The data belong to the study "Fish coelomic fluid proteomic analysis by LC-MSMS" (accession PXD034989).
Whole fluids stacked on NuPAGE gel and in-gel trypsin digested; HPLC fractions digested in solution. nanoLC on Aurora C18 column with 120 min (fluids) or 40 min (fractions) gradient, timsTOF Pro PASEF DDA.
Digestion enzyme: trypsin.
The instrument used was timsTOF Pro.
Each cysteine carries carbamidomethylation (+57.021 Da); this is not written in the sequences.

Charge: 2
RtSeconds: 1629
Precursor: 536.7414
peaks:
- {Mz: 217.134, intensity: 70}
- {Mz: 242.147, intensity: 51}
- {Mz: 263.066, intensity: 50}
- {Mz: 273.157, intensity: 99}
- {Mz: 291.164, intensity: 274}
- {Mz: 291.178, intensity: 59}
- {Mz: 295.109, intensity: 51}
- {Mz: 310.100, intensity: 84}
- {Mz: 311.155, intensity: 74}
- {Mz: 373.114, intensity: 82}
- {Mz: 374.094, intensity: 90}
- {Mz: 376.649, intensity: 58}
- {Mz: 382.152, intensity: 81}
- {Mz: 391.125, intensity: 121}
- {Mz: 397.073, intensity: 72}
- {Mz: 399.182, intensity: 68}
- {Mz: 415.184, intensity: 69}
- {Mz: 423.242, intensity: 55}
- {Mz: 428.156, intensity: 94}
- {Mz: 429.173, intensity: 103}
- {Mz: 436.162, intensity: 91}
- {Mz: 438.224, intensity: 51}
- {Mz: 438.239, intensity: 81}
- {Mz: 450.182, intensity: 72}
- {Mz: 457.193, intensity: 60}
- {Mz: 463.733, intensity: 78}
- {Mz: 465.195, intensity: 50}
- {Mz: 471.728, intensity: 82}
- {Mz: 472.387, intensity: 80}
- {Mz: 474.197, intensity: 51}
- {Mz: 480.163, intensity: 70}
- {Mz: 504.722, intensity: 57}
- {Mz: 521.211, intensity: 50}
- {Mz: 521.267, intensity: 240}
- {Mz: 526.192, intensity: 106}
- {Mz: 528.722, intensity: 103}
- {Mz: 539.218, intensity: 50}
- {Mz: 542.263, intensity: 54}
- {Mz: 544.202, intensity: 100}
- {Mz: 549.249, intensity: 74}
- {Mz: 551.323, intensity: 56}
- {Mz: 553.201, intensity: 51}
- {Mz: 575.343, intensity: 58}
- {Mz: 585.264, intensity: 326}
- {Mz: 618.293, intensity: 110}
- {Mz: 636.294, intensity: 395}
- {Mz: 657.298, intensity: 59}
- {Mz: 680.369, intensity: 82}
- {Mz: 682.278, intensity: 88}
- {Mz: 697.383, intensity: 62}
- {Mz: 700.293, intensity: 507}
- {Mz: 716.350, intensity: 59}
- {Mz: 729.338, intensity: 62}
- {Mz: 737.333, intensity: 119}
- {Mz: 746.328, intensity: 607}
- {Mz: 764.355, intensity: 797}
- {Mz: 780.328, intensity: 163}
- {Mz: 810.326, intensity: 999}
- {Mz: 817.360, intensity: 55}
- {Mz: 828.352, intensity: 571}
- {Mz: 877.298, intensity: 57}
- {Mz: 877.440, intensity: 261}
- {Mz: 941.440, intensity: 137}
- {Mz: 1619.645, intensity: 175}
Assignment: MIQDM(ox)FSGK
Estimated confidence: 0.99
Elemental formula: C45H73N11O15S2
Precursor mass error: -4.3 ppm
Explained intensity: 54%
Backbone bonds with an ion: 6 of 8
Peaks accounted for: [(217.134, "a2"), (273.157, "y3-H2O"), (291.164, "y3"), (391.125, "internal-QDM(ox)"), (438.239, "y4"), (521.267, "y5-CH4SO"), (585.264, "y5"), (636.294, "y6-CH4SO"), (682.278, "y6-H2O"), (700.293, "y6"), (764.355, "y7-CH4SO"), (810.326, "y7-H2O"), (828.352, "y7"), (877.440, "y8-CH4SO"), (941.440, "y8")]